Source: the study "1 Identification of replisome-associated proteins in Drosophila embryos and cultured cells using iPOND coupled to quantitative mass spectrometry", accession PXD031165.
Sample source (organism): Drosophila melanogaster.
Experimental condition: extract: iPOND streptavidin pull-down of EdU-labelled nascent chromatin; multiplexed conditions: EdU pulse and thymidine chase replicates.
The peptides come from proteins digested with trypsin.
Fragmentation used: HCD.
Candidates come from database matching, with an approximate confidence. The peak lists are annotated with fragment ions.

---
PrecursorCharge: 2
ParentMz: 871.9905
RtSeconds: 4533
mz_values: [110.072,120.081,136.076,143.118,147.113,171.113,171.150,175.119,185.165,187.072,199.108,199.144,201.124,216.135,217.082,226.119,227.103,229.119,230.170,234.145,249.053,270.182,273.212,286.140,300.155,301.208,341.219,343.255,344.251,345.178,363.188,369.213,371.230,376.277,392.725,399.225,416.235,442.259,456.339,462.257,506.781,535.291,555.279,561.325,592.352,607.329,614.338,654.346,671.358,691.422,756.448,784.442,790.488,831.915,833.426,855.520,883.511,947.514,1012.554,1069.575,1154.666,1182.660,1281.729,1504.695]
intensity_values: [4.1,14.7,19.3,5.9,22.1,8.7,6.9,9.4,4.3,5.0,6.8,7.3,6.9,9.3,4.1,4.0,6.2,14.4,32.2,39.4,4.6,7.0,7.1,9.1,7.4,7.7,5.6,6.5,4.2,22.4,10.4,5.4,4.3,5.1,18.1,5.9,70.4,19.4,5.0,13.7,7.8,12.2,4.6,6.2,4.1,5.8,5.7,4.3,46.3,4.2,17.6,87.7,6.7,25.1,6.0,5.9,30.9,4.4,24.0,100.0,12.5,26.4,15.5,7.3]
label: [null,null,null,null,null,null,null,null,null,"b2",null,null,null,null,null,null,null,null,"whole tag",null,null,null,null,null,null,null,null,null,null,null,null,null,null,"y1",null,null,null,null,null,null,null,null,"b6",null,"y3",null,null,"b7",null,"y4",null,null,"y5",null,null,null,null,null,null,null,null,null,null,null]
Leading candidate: ADPTGLVEGIVVESK(tmt)
Posterior probability: 85%
Elemental formula: C74[13C]4H132N17[15N]O26
Precursor mass error: -0.0 ppm
Matched intensity: 7%
Backbone bonds with an ion: 7 of 14
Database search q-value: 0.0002
Protein's organism: Drosophila melanogaster
Residues whose order the peaks leave open: A1-D2, P3-L6, E8-I10, E13-S14